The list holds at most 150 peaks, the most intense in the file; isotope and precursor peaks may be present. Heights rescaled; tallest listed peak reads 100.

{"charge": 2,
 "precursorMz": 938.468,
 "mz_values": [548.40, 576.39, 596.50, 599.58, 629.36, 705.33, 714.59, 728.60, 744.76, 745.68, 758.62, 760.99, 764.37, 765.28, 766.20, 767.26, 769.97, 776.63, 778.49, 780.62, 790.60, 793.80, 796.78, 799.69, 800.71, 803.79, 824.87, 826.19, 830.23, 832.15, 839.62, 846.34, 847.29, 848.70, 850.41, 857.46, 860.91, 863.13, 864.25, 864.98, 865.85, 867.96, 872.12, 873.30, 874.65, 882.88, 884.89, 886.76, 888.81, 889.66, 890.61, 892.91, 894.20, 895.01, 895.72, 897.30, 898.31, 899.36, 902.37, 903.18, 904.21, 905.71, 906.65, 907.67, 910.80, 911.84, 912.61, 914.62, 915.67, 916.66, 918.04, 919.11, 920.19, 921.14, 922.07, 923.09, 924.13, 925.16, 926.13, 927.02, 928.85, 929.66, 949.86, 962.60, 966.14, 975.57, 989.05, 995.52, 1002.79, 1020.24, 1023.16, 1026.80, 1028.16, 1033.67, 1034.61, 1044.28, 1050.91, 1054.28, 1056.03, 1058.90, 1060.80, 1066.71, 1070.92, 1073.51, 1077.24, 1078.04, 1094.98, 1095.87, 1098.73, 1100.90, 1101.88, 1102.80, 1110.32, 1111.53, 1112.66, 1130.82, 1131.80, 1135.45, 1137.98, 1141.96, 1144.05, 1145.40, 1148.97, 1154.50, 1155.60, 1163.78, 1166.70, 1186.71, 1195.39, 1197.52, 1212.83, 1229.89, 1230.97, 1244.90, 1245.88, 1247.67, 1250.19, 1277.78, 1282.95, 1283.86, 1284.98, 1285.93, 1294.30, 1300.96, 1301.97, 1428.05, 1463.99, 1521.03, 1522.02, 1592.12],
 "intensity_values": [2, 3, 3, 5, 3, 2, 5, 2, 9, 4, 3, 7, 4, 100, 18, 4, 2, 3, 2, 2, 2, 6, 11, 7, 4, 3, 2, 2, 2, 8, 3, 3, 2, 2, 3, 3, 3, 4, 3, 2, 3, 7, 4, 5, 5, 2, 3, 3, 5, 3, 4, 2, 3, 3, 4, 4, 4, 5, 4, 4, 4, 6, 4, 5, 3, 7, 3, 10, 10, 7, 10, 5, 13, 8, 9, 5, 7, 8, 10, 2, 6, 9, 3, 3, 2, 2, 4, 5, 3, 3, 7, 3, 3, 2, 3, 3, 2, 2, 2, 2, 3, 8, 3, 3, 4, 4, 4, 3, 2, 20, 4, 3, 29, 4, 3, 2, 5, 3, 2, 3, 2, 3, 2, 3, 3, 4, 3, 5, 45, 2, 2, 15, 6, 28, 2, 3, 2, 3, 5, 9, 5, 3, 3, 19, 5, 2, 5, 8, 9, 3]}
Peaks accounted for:
- y_5, 599.58
- y_6, 728.60
- y_7, 799.69
- y_8, 914.62
- y_9, 1100.90
- y_10, 1229.89
- y_11, 1300.96
- y_12, 1463.99
- y_13, 1521.03
- y_14²⁺, 796.78
- y_15²⁺, 832.15
- b_9, 776.63
- b_10, 962.60
- b_13, 1277.78
- y_11-NH3, 1283.86
- b_9-H2O, 758.62
- precursor-H2O²⁺, 929.66
- y_7 M+1, 800.71
- y_9 M+1, 1101.88
- y_10 M+1, 1230.97
- y_11-NH3 M+1, 1284.98
- y_11 M+1, 1301.97
- y_13 M+1, 1522.02
Rank 1: AAAAAGYAEWDAELNKPK [0.99]
Modifications: none
Elemental formula: C84H126N22O27
Share of listed intensity explained: 20%
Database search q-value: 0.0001
Observed mass: 1874.921 Da
Order taken from the database: L14-K18

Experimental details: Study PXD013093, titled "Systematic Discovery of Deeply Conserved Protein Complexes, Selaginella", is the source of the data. Species of origin: Selaginella moellendorffii. Sample details: run type: fraction series; material: green tissue; extract: native protein extract, size exclusion chromatography; fraction: SEC fraction 26. Proteolytic enzyme: trypsin. These spectra were measured on Orbitrap Fusion Lumos. Fragment tolerance: 0.5 m/z.